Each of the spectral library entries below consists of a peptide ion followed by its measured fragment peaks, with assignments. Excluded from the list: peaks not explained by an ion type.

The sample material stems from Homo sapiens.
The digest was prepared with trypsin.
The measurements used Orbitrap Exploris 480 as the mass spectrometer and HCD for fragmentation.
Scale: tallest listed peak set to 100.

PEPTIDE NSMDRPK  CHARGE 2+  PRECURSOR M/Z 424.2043
129.10/100 y1-H2O
130.09/25 y1-NH3
147.11/77 y1
174.09/40 a2
202.08/26 b2
244.17/14 y2
323.67/10 y5^2
367.19/20 y6^2
400.27/36 y3
403.17/11 int. MDR
415.70/10 prec-NH3^2
490.21/7 int. SMDR
497.28/12 y4-H2O
515.29/72 y4
646.33/78 y5
715.35/11 y6-H2O
733.36/55 y6
Estimated confidence: 0.99

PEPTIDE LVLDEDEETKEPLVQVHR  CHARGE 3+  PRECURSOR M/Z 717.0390
110.07/4 imm. H
175.12/13 y1
185.16/100 a2
201.12/5 int. LD-CO
213.16/49 b2
229.12/7 int. LD
230.15/6 int. TK
245.07/6 int. DE
312.18/7 y2
411.24/5 y3
539.30/12 y4
638.37/8 y5
732.89/5 y12^2
751.45/4 y6
790.40/5 y13^2
848.51/53 y7
854.93/9 y14^2
912.44/18 y15^2
959.97/4 y16-H2O^2
968.98/33 y16^2
977.55/24 y8
1018.51/5 y17^2
1105.65/10 y9
1206.69/10 y10
1335.73/4 y11
Estimated confidence: 0.99